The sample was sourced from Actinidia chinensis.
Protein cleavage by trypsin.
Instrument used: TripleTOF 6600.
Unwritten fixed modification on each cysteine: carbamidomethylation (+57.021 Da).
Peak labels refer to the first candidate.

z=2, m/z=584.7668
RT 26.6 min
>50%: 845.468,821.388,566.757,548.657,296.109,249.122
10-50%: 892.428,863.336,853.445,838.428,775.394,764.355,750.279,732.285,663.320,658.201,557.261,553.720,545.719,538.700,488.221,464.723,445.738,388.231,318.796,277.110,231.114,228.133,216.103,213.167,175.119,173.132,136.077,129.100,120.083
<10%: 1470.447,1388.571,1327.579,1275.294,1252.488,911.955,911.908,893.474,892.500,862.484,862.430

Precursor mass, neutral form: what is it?
In daltons, 1167.519, from (m/z − 1.00728) × 2.

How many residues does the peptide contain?
10 residues in total.

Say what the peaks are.
  120.083 imm. F
  175.119 y1
  249.122 a2
  488.221 b5-H2O
  663.320 y5
  732.285 b7-H2O
  750.279 b7
  764.355 y6
  821.388 y7
  863.336 b8-H2O
  892.428 y8

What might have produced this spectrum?
1) EFAGTDEMIR, secure, 99%

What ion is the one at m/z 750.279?
m/z 750.279, ion b7, the first 7 residues (EFAGTDE), charge 1+.